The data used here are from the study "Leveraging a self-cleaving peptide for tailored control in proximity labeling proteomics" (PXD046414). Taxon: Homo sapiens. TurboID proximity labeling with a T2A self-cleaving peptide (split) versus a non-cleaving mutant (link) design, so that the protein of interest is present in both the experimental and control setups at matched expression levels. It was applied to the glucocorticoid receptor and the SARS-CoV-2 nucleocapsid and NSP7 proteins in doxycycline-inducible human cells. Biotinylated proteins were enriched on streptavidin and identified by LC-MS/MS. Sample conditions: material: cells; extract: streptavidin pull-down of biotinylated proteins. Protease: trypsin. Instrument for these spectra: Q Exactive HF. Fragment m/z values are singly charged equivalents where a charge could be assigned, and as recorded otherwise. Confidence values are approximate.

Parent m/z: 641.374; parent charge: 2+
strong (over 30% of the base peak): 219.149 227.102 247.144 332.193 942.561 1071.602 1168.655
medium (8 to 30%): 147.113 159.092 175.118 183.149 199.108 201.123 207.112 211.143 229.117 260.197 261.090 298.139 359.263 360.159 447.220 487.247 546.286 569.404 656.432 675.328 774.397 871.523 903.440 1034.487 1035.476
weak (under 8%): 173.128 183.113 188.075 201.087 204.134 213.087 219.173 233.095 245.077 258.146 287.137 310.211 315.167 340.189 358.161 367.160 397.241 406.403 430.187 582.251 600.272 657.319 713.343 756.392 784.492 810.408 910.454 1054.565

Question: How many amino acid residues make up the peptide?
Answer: 12 residues in total.

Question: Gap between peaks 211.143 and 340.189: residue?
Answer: Spacing 129.046 -> glutamate (E), residue mass 129.043.

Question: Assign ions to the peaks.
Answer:
147.113: y1 +K
260.197: y2 +L
359.263: y3 +V
569.404: y5 +PL
656.432: y6 +S
784.492: y7 +Q
871.523: y8 +S
942.561: y9 +A
1071.602: y10 +E
1168.655: y11 +P
211.143: b2 +LP
340.189: b3 +E
713.343: b7
1054.565: y10-NH3
183.149: a2
287.137: internal-ASQ
298.139: internal-PEA
310.211: internal-PLV
397.241: internal-SPLV

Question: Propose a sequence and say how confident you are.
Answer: LPEASQSPLVLK
Confidence in the match: confident, 99%

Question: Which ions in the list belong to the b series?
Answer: b2, b3 and b7.

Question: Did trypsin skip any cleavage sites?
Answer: No missed sites.

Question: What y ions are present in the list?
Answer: y1, y2, y3, y5, y6, y7, y8, y9, y10 and y11.